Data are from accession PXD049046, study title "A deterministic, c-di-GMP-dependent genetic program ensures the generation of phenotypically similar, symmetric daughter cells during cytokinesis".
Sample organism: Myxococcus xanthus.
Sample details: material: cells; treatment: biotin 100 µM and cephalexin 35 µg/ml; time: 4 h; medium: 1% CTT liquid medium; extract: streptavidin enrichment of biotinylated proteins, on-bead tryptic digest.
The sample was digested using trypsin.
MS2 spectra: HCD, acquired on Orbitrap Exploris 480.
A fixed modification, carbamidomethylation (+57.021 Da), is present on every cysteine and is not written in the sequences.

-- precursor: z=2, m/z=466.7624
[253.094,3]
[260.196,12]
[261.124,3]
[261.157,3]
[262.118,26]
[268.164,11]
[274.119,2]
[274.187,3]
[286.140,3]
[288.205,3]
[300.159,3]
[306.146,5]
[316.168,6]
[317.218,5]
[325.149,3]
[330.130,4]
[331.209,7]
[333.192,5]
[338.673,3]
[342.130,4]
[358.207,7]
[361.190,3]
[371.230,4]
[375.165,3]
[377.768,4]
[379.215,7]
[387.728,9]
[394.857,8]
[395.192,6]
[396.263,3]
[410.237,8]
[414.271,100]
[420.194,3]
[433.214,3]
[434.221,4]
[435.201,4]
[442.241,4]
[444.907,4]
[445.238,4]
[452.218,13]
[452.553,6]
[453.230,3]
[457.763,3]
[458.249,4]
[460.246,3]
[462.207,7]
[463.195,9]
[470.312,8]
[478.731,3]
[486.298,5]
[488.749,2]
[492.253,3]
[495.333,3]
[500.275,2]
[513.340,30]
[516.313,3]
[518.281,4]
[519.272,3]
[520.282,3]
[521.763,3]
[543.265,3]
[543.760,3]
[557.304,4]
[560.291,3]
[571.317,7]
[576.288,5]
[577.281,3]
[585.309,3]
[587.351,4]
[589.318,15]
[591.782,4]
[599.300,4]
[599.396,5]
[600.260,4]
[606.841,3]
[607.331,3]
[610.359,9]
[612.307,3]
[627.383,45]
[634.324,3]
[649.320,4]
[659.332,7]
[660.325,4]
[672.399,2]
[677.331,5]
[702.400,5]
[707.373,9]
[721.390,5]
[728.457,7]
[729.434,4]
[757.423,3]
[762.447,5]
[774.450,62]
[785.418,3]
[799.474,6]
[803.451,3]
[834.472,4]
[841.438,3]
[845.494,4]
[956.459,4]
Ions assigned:
y2 +IK: 260.196
y3 +G: 317.218
y4 +P: 414.271
y5 +V: 513.340
y6 +N: 627.383
y7 +F: 774.450
y7++: 387.728
y8 +A: 845.494
b3 +SAF: 306.146
y4-H2O: 396.263
y6-NH3: 610.359
y7-NH3: 757.423
y7-NH3++: 379.215
p-H2O++: 457.763
p-NH3++: 458.249
int(FN): 262.118
int(PGI): 268.164
int(FNV): 361.190
Candidate: SAFNVPGIK, 99%
Molecular formula: C43H69N11O12; Theoretical neutral mass: 931.5127 Da; Precursor neutral mass: 931.510 Da; Order taken from the database: I8-K9
Likely also present: QVDHLTLAEELK, 3+, precursor 465.92. Ions: y4 518.281, y5 589.318, y6 702.400, y7 803.451